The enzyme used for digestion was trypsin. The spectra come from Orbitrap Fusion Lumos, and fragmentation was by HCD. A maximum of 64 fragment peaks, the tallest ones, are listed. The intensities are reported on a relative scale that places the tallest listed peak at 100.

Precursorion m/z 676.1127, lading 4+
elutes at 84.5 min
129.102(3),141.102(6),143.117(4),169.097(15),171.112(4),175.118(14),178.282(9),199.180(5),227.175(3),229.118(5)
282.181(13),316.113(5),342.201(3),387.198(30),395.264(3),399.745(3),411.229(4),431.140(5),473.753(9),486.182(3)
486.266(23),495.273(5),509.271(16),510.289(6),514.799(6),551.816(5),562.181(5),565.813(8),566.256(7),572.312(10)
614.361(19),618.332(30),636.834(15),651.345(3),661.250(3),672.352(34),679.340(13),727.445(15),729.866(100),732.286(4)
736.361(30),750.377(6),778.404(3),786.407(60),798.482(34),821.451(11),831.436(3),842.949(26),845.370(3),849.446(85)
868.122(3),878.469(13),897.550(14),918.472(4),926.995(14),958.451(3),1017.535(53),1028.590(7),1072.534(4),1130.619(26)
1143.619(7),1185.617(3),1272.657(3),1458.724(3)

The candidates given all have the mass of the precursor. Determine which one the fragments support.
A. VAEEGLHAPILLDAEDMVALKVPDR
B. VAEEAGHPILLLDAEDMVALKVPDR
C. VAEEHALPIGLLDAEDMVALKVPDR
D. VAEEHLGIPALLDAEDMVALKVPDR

Answer: D, VAEEHLGIPALLDAEDMVALKVPDR.

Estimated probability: 0.99
Peak labels: 729.866 is y13++; 849.446 is b8+; 786.407 is y14++; 1017.535 is b10+; 672.352 is y12++; 798.482 is y7+; 618.332 is y17+++; 387.198 is y3+; 736.361 is b7+; 842.949 is y15++; 1130.619 is b11+; 486.266 is y4+; 614.361 is y5+; 509.271 is b10++; 727.445 is y6+; 636.834 is y11++; 169.097 is internal PA; 926.995 is y17++; 175.118 is y1+; 897.550 is y8+; 878.469 is y16++; 282.181 is internal IPA; 679.340 is b6+; 821.451 is a8+; 572.312 is y10++; 473.753 is b9++; 565.813 is b11++; 1028.590 is y9+; 566.256 is b5+; 1143.619 is y10+; 510.289 is internal PALLD; 514.799 is y9++; 141.102 is internal PA-CO; 229.118 is internal LD; 431.140 is internal DAED; 199.180 is internal LL-CO; 316.113 is internal DAE; 171.112 is b2+; 143.117 is a2+; 918.472 is y17-NH3++; 399.745 is y7++; 868.122 is y24+++; 1458.724 is y13+; 1272.657 is y11+; 651.345 is a6+; 342.201 is internal LLD; 395.264 is internal IPAL; 831.436 is b8-H2O+; 227.175 is internal LL